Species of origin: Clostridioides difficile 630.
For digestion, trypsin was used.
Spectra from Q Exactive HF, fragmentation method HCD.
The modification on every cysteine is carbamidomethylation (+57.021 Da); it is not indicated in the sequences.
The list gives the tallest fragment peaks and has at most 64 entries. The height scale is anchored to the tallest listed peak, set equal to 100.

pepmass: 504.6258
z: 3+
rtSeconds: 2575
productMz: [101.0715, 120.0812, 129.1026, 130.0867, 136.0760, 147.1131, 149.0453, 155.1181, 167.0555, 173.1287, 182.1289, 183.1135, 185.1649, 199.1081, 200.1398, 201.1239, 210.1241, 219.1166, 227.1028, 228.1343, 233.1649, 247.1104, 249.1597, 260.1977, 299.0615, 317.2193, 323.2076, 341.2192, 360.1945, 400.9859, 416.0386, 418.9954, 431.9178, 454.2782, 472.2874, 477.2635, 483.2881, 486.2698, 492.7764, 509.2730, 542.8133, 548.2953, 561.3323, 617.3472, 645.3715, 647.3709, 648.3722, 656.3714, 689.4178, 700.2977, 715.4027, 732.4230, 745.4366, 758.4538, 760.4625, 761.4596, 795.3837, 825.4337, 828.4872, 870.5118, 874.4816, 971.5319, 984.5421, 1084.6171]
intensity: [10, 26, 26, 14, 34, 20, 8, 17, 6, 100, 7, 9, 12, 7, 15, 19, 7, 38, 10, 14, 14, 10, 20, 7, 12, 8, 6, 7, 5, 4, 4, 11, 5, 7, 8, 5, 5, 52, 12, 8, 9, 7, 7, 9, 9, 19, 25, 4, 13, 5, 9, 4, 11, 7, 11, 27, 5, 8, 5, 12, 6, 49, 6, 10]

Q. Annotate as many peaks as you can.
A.
173.1287,a_2
486.2698,y_8++
971.5319,y_8
136.0760,Imm-Y
129.1026,y_1-H2O
147.1131,y_1
201.1239,b_2
647.3709,y_11-H2O++
200.1398,int(QV-CO)
130.0867,y_1-NH3
228.1343,int(QV)
745.4366,y_6
227.1028,int(PE)
101.0715,Imm-Q
1084.6171,y_9
617.3472,y_5
183.1135,b_2-H2O
542.8133,y_9++
317.2193,y_3
199.1081,int(PE-CO)
260.1977,y_2
341.2192,int(LQV)
454.2782,y_4
874.4816,y_7
477.2635,y_8-H2O++
656.3714,y_11++

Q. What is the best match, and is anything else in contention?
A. SLQVLPEKYHGLK (secure)

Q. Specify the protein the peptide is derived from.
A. Lysine--tRNA ligase (lysS, Q181F2), residues 145 to 157.

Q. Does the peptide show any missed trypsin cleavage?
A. Missed sites: 1, after K8.

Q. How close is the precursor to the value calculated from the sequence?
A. Theoretical m/z 504.6242; mass error +3.2 ppm.